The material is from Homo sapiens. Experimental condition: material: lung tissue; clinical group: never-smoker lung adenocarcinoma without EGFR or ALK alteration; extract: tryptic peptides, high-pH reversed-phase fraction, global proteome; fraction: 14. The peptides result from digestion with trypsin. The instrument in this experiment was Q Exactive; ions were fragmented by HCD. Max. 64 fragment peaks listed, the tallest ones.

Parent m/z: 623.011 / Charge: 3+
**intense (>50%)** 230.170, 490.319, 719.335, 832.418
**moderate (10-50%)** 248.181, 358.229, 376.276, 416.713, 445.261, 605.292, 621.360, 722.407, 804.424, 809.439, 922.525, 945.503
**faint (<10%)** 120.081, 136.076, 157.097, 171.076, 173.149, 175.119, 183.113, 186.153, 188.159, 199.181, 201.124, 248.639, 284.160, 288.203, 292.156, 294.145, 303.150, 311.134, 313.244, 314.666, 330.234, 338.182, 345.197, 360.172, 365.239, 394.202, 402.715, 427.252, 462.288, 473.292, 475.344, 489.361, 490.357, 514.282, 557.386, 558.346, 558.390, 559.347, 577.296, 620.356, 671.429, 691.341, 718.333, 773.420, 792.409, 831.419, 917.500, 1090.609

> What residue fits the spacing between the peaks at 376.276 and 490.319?
Delta = 114.043; match: asparagine (N) (residue mass 114.043).

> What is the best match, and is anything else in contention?
#1 [TMT6plex]-QSC[Carbamidomethyl]NILISTMNK[TMT6plex] | 99%

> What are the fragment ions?
183.113 -> internal IS-H2O | 201.124 -> internal IS | 230.170 -> whole tag | 330.234 -> a1 | 358.229 -> b1 | 376.276 -> y1 | 427.252 -> b2-H2O | 445.261 -> b2 | 473.292 -> y2-NH3 | 490.319 -> y2 | 577.296 -> a3 | 605.292 -> b3 | 621.360 -> y3 | 691.341 -> a4 | 719.335 -> b4 | 722.407 -> y4 | 792.409 -> y5-NH3 | 804.424 -> a5 | 809.439 -> y5 | 832.418 -> b5 | 922.525 -> y6 | 945.503 -> b6